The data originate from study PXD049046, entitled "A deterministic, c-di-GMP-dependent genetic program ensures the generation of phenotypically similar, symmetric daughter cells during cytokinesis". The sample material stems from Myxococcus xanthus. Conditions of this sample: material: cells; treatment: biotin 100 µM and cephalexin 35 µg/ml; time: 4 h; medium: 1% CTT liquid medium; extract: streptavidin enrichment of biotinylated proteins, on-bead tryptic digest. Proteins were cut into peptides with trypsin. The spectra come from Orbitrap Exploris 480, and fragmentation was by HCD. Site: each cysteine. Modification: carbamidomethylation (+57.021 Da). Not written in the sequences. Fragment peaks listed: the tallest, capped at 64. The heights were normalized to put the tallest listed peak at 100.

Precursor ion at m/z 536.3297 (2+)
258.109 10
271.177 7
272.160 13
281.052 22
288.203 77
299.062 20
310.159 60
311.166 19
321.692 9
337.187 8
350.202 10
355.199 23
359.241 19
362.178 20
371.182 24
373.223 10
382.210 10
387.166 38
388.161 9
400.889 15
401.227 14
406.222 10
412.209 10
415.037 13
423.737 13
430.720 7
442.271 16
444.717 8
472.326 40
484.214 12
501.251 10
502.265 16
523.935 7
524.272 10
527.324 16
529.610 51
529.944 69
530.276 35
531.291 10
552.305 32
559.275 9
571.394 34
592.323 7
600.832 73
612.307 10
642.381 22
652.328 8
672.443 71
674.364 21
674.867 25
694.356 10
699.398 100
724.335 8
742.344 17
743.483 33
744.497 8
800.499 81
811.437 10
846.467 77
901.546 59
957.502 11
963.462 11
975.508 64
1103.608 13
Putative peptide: GLTGATVLAIR
P(correct): 0.99
Elemental formula: C47H86N14O14
Theoretical neutral mass: 1070.6448 Da
Error: +0.0 ppm
Share of listed intensity explained: 30%
Cleavages seen: 8 of 10
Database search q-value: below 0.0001
Observed mass: 1070.645 Da
Ions assigned:
800.499,y8
288.203,y2
672.443,y6
901.546,y9
472.326,y4
571.394,y5
743.483,y7
359.241,y3
527.324,prec-H2O++
442.271,y9-H2O++
272.160,b3
382.210,b5-H2O
271.177,y2-NH3